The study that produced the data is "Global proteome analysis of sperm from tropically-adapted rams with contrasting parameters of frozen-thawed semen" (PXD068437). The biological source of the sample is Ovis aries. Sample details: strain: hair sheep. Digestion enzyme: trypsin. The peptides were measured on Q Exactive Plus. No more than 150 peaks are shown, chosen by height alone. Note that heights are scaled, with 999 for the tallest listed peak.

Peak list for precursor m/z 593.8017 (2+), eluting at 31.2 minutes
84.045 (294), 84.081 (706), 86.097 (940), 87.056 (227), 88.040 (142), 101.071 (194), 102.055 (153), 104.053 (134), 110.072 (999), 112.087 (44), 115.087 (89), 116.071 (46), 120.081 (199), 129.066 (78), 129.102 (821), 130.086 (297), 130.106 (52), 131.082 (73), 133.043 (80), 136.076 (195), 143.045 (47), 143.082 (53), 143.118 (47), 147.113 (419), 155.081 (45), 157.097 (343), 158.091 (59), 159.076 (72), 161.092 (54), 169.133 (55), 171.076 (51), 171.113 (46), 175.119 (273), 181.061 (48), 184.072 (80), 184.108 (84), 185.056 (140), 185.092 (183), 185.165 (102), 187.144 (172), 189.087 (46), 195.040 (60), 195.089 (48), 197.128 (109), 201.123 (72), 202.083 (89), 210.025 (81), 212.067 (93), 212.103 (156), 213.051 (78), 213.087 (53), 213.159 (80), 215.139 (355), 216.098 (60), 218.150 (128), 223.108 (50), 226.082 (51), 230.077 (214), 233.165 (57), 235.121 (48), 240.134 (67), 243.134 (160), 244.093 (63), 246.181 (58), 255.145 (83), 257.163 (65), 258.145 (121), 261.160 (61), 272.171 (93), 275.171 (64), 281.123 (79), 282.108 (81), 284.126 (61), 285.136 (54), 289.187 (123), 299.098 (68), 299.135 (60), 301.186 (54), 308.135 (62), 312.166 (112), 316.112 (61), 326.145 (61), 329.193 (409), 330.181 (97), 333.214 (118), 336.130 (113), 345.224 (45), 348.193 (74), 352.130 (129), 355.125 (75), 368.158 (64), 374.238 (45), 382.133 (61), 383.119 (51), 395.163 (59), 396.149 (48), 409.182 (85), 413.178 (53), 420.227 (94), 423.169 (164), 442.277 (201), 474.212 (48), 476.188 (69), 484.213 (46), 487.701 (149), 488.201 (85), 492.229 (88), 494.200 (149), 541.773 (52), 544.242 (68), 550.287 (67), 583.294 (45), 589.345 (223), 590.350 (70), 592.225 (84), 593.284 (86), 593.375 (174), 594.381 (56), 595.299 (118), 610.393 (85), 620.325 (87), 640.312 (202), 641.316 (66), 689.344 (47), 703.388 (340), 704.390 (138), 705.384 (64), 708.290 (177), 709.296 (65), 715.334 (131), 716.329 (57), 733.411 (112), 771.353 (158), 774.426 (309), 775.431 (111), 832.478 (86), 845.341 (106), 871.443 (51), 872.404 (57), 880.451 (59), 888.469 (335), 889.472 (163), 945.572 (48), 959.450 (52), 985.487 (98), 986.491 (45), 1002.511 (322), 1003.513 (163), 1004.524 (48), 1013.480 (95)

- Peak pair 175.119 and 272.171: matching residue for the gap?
  Measured gap 97.052 versus residue mass 97.053: a match to proline (P).

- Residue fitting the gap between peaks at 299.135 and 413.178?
  That is a gap of 114.043, so it matches asparagine (N) (residue mass 114.043).

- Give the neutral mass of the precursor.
  1185.589 Da, i.e. (m/z − 1.00728) × 2.

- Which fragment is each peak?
  86.097 immonium L/I | 329.193 y3+ | 157.097 a2+ | 703.388 y6+ | 888.469 y8+ | 1002.511 y9+ | 774.426 y7+ | 175.119 y1+ | 87.056 immonium N | 589.345 y5+ | 442.277 y4+ | 120.081 immonium F | 185.092 b2+ | 1003.513 y9+ 13C | 889.472 y8+ 13C | 704.390 y6+ 13C | 312.166 y3-NH3+ | 775.431 y7+ 13C | 985.487 y9-NH3+ | 272.171 y2+ | 255.145 y2-NH3+ | 282.108 b3-NH3+ | 281.123 b3-H2O+ | 590.350 y5+ 13C | 550.287 y10++ | 326.145 PNN internal | 299.135 b3+ | 395.163 b4-H2O+ | 158.091 y1-NH3+ | 413.178 b4+ | 541.773 y10-NH3++ | 871.443 y8-NH3+ | 1004.524 y9+ 13C2 | 396.149 b4-NH3+ | 484.213 b5+ | 986.491 y9-NH3+ 13C | 112.087 immonium R-NH3

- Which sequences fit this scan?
  SPNNANFIGPR
Assignment confidence: 99%
Looks chimeric with: DNSTMGYMAAK, charge 2, m/z 594.76; its peaks: 147.113 y1+ | 218.150 y2+ | 230.077 b2+ | 289.187 y3+ | 420.227 y4+ | 583.294 y5+ | 640.312 y6+ | 771.353 y7+ | 872.404 y8+